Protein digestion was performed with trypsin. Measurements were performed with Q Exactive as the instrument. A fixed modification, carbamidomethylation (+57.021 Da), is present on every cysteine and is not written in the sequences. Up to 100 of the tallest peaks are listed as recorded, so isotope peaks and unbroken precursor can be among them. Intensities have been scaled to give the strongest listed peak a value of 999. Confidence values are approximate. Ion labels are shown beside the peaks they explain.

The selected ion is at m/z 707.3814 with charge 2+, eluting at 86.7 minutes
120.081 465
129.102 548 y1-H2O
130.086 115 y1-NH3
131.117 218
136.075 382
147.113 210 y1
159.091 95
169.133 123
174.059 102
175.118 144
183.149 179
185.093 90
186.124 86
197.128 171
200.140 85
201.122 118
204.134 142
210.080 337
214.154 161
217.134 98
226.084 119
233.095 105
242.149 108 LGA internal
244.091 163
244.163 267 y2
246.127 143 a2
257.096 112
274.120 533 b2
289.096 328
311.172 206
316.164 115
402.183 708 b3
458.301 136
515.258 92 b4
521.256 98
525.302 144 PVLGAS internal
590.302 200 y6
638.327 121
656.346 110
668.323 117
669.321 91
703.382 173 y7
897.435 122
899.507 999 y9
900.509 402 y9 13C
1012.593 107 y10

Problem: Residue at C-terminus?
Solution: Lysine, K.

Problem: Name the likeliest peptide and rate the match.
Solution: LCQIPVLGASMPK
Assignment confidence: 99%
Other possibilities: -

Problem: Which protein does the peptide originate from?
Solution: Latent-transforming growth factor beta-binding protein 1 (Ltbp1, Q00918), residues 421 to 433.

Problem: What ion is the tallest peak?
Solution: The annotation at m/z 899.507 is y9, which stands for the last 9 residues (PVLGASMPK), charge 1+.

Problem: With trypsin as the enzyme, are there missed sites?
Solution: None.